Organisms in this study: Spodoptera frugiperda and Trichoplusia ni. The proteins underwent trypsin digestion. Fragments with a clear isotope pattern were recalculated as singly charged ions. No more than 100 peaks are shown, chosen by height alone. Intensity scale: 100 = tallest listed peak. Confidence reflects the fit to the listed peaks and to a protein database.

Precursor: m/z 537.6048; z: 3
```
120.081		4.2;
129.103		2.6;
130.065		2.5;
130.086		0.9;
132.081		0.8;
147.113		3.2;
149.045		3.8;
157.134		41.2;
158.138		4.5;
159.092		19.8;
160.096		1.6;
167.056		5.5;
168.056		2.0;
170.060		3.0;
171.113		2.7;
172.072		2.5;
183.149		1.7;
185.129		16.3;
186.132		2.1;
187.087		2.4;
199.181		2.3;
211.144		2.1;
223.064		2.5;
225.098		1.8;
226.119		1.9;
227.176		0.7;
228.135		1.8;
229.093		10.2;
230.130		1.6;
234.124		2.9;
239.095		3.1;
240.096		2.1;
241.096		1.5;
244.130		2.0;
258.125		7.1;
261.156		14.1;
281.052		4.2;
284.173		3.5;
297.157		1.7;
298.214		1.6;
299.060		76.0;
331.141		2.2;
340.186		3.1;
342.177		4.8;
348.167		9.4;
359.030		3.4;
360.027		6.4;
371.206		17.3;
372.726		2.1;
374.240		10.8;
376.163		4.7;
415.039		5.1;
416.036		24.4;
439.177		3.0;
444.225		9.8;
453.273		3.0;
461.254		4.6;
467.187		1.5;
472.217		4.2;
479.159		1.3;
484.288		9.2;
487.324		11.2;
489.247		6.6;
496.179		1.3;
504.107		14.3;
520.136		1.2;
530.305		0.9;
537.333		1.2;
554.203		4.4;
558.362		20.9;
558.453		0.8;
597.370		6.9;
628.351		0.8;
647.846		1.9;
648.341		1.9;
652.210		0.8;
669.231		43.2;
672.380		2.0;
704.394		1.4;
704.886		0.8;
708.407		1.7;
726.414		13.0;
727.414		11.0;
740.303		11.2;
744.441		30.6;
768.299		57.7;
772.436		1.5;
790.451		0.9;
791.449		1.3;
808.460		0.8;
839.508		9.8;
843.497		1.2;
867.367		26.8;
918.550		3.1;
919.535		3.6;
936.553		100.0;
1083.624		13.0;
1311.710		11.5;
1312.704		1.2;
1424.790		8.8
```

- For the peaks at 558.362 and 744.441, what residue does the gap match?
  That is a gap of 186.079, so it matches tryptophan (W) (residue mass 186.079).

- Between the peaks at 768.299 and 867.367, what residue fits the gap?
  The observed gap, 99.068, agrees with the residue mass of valine (V), 99.068.

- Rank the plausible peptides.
  [+42.0106]-MQHDDVVWAIINK
Confidence: near certain

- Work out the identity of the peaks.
  129.103 = y1-H2O; 130.086 = y1-NH3; 147.113 = y1; 159.092 = imm. W; 160.096 = imm. W isotope; 244.130 = y2-NH3; 261.156 = y2; 298.214 = AII internal; 371.206 = WAI internal; 372.726 = y6^2+; 374.240 = y3; 439.177 = b3; 467.187 = HDDV internal; 487.324 = y4; 496.179 = QHDD internal; 554.203 = b4; 558.362 = y5; 652.210 = b5-NH3; 669.231 = b5; 740.303 = a6; 744.441 = y6; 768.299 = b6; 867.367 = b7

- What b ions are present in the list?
  b3, b4, b5, b6 and b7.

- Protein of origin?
  Protein MAK16 homolog (LOC118263470, A0A9R0F5Q0, Spodoptera frugiperda), residues 1 to 13; number of other genes with the same peptide: 2.